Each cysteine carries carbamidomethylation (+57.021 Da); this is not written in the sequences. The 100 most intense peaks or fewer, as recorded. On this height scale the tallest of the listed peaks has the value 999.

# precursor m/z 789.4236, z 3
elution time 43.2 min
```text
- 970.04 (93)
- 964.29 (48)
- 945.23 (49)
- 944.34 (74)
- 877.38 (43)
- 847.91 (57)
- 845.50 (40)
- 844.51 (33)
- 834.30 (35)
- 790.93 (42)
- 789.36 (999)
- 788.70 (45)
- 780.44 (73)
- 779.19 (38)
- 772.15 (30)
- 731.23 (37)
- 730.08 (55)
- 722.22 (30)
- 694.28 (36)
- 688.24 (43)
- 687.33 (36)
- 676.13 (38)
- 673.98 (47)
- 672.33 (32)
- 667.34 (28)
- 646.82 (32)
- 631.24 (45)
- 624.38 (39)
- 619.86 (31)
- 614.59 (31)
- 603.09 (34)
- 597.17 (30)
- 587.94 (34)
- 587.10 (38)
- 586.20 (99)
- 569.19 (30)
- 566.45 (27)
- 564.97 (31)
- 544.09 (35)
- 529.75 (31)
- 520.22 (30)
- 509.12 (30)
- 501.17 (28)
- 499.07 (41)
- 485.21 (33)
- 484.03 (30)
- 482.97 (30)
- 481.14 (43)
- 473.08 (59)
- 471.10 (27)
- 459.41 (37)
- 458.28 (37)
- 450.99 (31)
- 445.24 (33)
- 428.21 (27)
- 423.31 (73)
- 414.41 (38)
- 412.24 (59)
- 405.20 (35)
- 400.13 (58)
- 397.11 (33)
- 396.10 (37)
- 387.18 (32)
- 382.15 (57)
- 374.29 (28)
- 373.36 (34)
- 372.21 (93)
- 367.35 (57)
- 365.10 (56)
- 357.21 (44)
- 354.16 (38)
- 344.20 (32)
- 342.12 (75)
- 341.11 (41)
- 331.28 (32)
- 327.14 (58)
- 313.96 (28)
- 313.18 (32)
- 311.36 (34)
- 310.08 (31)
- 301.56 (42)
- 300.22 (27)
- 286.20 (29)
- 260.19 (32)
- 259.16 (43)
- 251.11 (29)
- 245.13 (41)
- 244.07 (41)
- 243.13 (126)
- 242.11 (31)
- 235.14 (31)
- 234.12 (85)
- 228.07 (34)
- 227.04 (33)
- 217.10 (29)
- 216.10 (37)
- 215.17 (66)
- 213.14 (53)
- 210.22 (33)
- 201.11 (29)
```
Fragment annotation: 234.12 y2 +SK, 365.10 y3 +M, 694.28 y6 +ESI, 944.34 y8 +HI, 730.08 y13(2+), 847.91 y15(2+) +HV, 970.04 y17(2+) +PF, 228.07 b2 +KV, 428.21 b4 +TV, 672.33 b6 +PF, 405.20 b7(2+) +H, 780.44 b14(2+), 945.23 y8 isotope
Sequence: KVTVPFHVTENGIHIESIMSK (99%)
Calculated mass: 2365.2464 Da
Mass error: +1.1 ppm
Intensity explained: 14%
Cleavages seen: 10 of 20
Precursor neutral mass: 2365.249 Da
Residues whose order the peaks leave open: K1-V2, T3-V4, P5-F6, T9-I13, E16-I18, S20-K21

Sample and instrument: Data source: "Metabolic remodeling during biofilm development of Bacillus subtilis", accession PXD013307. Sample species: Bacillus subtilis subsp. subtilis NCIB 3610 = ATCC 6051 = DSM 10. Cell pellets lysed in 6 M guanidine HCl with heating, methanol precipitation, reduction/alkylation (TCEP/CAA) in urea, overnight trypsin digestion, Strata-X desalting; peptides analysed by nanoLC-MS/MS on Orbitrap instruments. Protease for the digest: trypsin. Dissociation method: HCD. MS2 resolution: low (0.5 m/z tolerance).